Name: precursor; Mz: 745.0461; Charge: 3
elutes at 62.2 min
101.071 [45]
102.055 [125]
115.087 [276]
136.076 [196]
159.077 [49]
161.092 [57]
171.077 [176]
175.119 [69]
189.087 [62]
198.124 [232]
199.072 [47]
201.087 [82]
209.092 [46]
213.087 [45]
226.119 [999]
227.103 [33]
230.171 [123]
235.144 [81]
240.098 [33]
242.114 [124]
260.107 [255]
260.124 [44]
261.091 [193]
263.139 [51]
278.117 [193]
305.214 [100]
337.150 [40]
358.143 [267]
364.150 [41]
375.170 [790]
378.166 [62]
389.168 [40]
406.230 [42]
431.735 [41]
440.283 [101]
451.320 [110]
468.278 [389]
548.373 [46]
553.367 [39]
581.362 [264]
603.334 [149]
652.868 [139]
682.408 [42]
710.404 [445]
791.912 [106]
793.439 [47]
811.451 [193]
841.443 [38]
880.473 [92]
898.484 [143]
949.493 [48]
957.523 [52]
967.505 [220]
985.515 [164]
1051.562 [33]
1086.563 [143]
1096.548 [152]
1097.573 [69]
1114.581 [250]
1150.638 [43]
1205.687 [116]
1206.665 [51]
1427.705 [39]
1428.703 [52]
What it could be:
1. TSAEYVYDVPEGWK(+304.21)ER, probability 90%
Formula: C95[13C]7H150N22[15N]2O32
Error: +6.3 ppm
Share of listed intensity explained: 16%
Bond coverage: 8 of 15
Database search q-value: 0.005
Annotation: 136.076: immonium Y | 171.077: b2-H2O | 603.334: y7++ | 652.868: y8++ | 102.055: immonium E | 242.114: b3-H2O | 791.912: y10++ | 305.214: tag ion | 175.119: y1 | 189.087: b2 | 161.092: a2 | 260.124: b3 | 389.168: b4 | 841.443: y11++

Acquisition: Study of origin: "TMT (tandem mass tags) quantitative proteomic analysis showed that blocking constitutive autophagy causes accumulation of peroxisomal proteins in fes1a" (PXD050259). Sample source (organism): Arabidopsis thaliana. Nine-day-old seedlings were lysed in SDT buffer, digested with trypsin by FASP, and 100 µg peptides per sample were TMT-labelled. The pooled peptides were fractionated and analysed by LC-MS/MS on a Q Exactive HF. The sample: material: seedlings; medium: MS solid medium. The peptides result from digestion with trypsin. Acquisition details: instrument Q Exactive HF, fragmentation HCD.